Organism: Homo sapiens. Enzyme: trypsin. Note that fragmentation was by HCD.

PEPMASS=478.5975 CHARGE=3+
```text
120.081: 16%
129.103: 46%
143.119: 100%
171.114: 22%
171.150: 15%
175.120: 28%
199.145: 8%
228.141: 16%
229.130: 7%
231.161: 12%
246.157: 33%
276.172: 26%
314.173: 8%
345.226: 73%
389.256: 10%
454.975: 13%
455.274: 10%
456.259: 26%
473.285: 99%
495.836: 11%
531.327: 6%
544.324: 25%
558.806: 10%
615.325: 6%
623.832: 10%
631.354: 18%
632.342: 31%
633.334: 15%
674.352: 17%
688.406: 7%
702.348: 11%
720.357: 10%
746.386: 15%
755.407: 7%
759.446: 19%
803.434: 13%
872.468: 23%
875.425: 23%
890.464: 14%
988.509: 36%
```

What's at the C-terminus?
Arginine (R)

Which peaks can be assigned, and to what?
a2 143.119 | y4 473.285 | y3 345.226 | y9 988.509 | y2 246.157 | y11^2 632.342 | y1 175.120 | y4-NH3 456.259 | internal FK 276.172 | y5 544.324 | y8 875.425 | b2 171.114 | y6 631.354 | imm F 120.081 | y7 746.386 | b8 890.464 | b7 803.434 | internal IFK 389.256 | y11-NH3^2 623.832 | y10^2 558.806 | y4-H2O 455.274 | y2-NH3 229.130 | b6 688.406

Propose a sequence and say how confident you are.
GIFKIEDSAQVAR
How sure: high
Other contenders: none in contention

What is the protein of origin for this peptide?
SAM pointed domain-containing Ets transcription factor (SPDEF, O95238), residues 277 to 289.